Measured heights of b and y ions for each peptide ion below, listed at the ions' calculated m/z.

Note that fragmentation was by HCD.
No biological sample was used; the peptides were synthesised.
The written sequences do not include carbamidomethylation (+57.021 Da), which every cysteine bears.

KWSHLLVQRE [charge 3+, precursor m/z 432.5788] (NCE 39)
picco 148.060: 59 = y1
picco 158.094: 9 = b2 2+
picco 266.148: 7 = y4 2+
picco 270.140: 95 = b4 2+
picco 304.162: 147 = y2
picco 315.182: 25 = b2
picco 326.682: 24 = b5 2+
picco 432.220: 439 = y3
picco 432.758: 3 = b7 2+
picco 447.761: 141 = y7 2+
picco 491.277: 48 = y8 2+
picco 531.289: 999 = y4
picco 539.273: 460 = b4
picco 584.317: 14 = y9 2+
picco 644.373: 932 = y5
picco 652.357: 52 = b5
picco 757.457: 395 = y6
picco 894.516: 55 = y7
picco 981.548: 55 = y8

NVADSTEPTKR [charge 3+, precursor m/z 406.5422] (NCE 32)
picco 175.119: 332 = y1
picco 214.119: 75 = b2
picco 251.161: 179 = y4 2+
picco 285.156: 18 = b3
picco 303.214: 52 = y2
picco 366.206: 41 = y6 2+
picco 404.262: 98 = y3
picco 409.722: 144 = y7 2+
picco 467.235: 154 = y8 2+
picco 501.314: 999 = y4
picco 502.754: 103 = y9 2+
picco 630.357: 231 = y5
picco 731.405: 158 = y6
picco 818.437: 166 = y7
picco 933.464: 36 = y8

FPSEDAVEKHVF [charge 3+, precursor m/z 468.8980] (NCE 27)
picco 166.086: 374 = y1
picco 245.128: 77 = b2
picco 265.155: 95 = y2
picco 265.658: 6 = y4 2+
picco 330.179: 13 = y5 2+
picco 332.160: 11 = b3
picco 379.713: 35 = y6 2+
picco 402.214: 89 = y3
picco 415.232: 86 = y7 2+
picco 461.203: 11 = b4
picco 472.745: 52 = y8 2+
picco 530.309: 73 = y4
picco 537.267: 51 = y9 2+
picco 570.770: 114 = b10 2+
picco 576.230: 62 = b5
picco 580.783: 500 = y10 2+
picco 620.304: 140 = b11 2+
picco 629.309: 999 = y11 2+
picco 647.267: 82 = b6
picco 659.351: 173 = y5
picco 746.336: 13 = b7
picco 758.420: 60 = y6
picco 829.457: 31 = y7
picco 875.378: 6 = b8
picco 944.484: 42 = y8
picco 1003.473: 12 = b9
picco 1073.526: 21 = y9
picco 1160.558: 26 = y10

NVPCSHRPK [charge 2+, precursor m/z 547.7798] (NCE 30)
picco 147.113: 78 = y1
picco 214.119: 119 = b2
picco 244.166: 22 = y2
picco 441.224: 999 = y7 2+
picco 490.758: 36 = y8 2+
picco 624.358: 62 = y5
picco 784.388: 41 = y6
picco 881.441: 597 = y7

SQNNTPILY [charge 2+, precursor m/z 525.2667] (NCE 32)
picco 182.081: 999 = y1
picco 216.098: 128 = b2
picco 295.165: 267 = y2
picco 330.141: 131 = b3
picco 444.184: 36 = b4
picco 505.302: 71 = y4
picco 545.231: 360 = b5
picco 642.284: 89 = b6
picco 755.368: 146 = b7